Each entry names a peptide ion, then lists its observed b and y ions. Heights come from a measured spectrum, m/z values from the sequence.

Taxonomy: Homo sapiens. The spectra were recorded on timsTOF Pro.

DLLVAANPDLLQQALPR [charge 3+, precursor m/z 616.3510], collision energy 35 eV
632.8541 → 100 y(11)++
668.3726 → 88 y(12)++
697.3879 → 22 b(7)+
794.4407 → 88 b(8)+
809.9674 → 100 y(15)++
1053.6051 → 74 y(9)+
1150.6578 → 63 y(10)+
1264.7008 → 61 y(11)+

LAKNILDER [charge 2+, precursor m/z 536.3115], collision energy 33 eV
532.2725 → 55 y(4)+
540.3504 → 100 b(5)+
645.3566 → 71 y(5)+
759.3995 → 65 y(6)+
887.4945 → 42 y(7)+
897.5040 → 49 b(8)+
958.5316 → 61 y(8)+

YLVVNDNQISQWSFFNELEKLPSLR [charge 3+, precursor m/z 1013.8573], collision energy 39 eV
376.2231 → 100 b(3)+
472.2878 → 57 y(4)+
478.3004 → 57 y(8)++
589.3344 → 50 b(5)+
704.3614 → 43 b(6)+
746.9116 → 43 y(12)++
1226.1188 → 59 y(20)++
1283.1403 → 34 y(21)++
1284.6421 → 73 b(21)++
1333.1685 → 63 b(22)++

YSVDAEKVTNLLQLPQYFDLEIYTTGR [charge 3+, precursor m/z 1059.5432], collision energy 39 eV
333.1881 → 32 y(3)+
434.2358 → 46 y(4)+
465.1980 → 39 b(4)+
597.2991 → 76 y(5)+
665.2777 → 24 b(6)+
667.3535 → 56 b(12)++
710.3832 → 31 y(6)+
731.3828 → 48 b(13)++
787.9249 → 100 b(14)++
801.8936 → 52 y(13)++
836.4512 → 46 b(15)++
839.4258 → 34 y(7)+
858.4356 → 53 y(14)++
892.4411 → 28 b(8)+
900.4805 → 41 b(16)++
922.4649 → 14 y(15)++
952.5098 → 28 y(8)+
979.0069 → 31 y(16)++
982.0122 → 73 b(17)++
1067.5367 → 32 y(9)+
1113.0599 → 53 b(19)++
1169.6019 → 46 b(20)++
1214.6052 → 45 y(10)+
1220.6157 → 21 b(11)+
1333.6998 → 66 b(12)+
1377.6685 → 39 y(11)+
1461.7584 → 46 b(13)+
1574.8424 → 19 b(14)+
1602.7799 → 13 y(13)+

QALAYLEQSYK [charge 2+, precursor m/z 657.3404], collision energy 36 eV
397.2082 → 100 y(3)+
654.3093 → 77 y(5)+
767.3934 → 82 y(6)+
789.4141 → 88 b(7)+
930.4567 → 86 y(7)+
1001.4938 → 90 y(8)+
1114.5779 → 81 y(9)+

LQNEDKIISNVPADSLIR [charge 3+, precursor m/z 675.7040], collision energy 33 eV
386.2216 → 92 y(7)++
488.3191 → 36 y(4)+
600.2624 → 42 b(5)+
603.3461 → 52 y(5)+
627.8381 → 68 b(11)++
674.3832 → 37 y(6)+
728.3574 → 64 b(6)+
771.4359 → 100 y(7)+
841.4414 → 50 b(7)+
870.5043 → 13 y(8)+
954.5255 → 6 b(8)+
984.5472 → 64 y(9)+
1041.5575 → 34 b(9)+
1071.5793 → 34 y(10)+
1155.6005 → 44 b(10)+
1254.6688 → 32 b(11)+

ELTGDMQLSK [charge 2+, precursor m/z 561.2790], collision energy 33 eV
234.1448 → 100 y(2)+
347.2289 → 78 y(3)+
516.2300 → 7 b(5)+
606.3279 → 24 y(5)+
721.3549 → 30 y(6)+
778.3763 → 40 y(7)+
879.4241 → 61 y(8)+

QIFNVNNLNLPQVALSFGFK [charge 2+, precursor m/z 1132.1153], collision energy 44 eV
351.2027 → 39 y(3)+
389.2183 → 89 b(3)+
498.2711 → 65 y(4)+
503.2613 → 100 b(4)+
585.3031 → 53 y(5)+
602.3297 → 33 b(5)+
698.3872 → 98 y(6)+
716.3726 → 75 b(6)+
769.4243 → 48 y(7)+
830.4155 → 44 b(7)+
1057.5425 → 48 b(9)+
1093.6040 → 17 y(10)+
1170.6266 → 38 b(10)+
1206.6881 → 40 y(11)+

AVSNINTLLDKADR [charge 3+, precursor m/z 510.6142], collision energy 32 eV
361.1830 → 92 y(3)+
489.2780 → 44 y(4)+
523.2855 → 87 y(9)++
579.8275 → 91 y(10)++
604.3049 → 100 y(5)+
636.8489 → 92 y(11)++
680.3650 → 58 y(12)++
717.3890 → 73 y(6)+
830.4730 → 81 y(7)+
931.5208 → 39 y(8)+
1045.5636 → 41 y(9)+
1158.6477 → 34 y(10)+

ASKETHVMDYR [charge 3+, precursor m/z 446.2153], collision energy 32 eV
338.1823 → 100 y(2)+
416.2140 → 74 b(4)+
453.2092 → 79 y(3)+
517.2617 → 42 b(5)+
584.2497 → 71 y(4)+
683.3181 → 47 y(5)+
820.3770 → 84 y(6)+
921.4247 → 45 y(7)+